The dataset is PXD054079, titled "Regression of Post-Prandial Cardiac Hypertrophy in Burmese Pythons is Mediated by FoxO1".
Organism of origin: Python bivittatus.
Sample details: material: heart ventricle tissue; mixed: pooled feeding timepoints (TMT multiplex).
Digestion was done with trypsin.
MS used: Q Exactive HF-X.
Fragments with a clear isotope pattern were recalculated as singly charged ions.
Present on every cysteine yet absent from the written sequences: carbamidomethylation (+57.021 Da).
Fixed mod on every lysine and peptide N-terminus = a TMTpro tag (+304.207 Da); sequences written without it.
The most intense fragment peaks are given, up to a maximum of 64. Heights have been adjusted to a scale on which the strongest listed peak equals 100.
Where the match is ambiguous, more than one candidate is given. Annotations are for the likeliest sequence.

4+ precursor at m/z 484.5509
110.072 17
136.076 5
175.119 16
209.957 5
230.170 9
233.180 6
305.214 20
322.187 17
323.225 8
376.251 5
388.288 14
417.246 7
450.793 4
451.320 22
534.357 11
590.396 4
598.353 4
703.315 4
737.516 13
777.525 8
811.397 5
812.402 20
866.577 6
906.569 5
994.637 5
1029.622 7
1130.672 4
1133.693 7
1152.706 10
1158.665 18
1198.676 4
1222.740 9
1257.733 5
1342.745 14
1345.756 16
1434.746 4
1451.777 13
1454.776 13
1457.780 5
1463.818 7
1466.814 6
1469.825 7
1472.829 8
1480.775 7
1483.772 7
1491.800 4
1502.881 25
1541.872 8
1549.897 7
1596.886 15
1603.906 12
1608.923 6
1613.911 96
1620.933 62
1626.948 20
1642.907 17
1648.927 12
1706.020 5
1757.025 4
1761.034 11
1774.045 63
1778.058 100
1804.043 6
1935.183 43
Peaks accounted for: {"451.320": "y1 +K", "777.525": "y4 +VAR", "906.569": "y5 +E", "1198.676": "y7 +YE", "737.516": "b1 +K", "450.793": "b2^2 +Y", "1029.622": "b3 +E", "1158.665": "b4 +E", "1257.733": "b5 +V", "590.396": "y2-NH3", "1130.672": "a4", "1935.183": "precursor", "136.076": "immonium Y", "305.214": "intact tag"}
Top candidate: KYEEVARK
Match probability: 90%
Chemical formula: C69[13C]21H150N16[15N]6O23
Theoretical neutral mass: 1934.1771 Da
Precursor error: -1.3 ppm
Intensity explained: 17%
Bond coverage: 6 of 7
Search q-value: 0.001
Residues the ladder does not order: A6-R7